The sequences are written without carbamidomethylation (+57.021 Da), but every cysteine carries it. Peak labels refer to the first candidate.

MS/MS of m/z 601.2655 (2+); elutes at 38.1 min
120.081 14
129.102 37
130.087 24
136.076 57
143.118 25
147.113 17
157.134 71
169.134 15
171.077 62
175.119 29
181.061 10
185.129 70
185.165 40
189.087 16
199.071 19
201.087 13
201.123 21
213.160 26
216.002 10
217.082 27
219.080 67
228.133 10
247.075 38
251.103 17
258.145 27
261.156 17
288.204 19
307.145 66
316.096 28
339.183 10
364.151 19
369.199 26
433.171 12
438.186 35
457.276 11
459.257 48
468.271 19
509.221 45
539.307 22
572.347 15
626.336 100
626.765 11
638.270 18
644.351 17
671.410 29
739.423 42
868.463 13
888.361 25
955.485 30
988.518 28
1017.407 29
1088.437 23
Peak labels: 147.113 [y1 +K]; 307.145 [y2 +C]; 438.186 [y3 +M]; 509.221 [y4 +A]; 638.270 [y5 +E]; 888.361 [y7 +SY]; 1017.407 [y8 +E]; 1088.437 [y9 +A]; 185.129 [b2 +IA]; 129.102 [y1-H2O]; 130.087 [y1-NH3]; 157.134 [a2]; 364.151 [internal YEA]; 136.076 [Imm-Y]
Match: IAESYEAMCK
ID confidence: near certain
Formula: C50H80N12O18S2 | Monoisotopic mass: 1200.5155 Da | Bonds covered: 8 of 9 | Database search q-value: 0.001 | Order not shown by the fragments: S4-Y5

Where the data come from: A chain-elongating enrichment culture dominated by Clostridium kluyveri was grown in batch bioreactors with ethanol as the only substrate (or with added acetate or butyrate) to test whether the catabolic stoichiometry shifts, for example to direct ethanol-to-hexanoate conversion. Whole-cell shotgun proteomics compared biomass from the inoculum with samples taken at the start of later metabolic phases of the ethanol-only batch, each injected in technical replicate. Sample conditions: organism: Clostridium kluyveri-dominated enrichment culture; material: cell pellet; medium: mineral medium. Protease: trypsin. Recorded with HCD fragmentation (instrument: Q Exactive).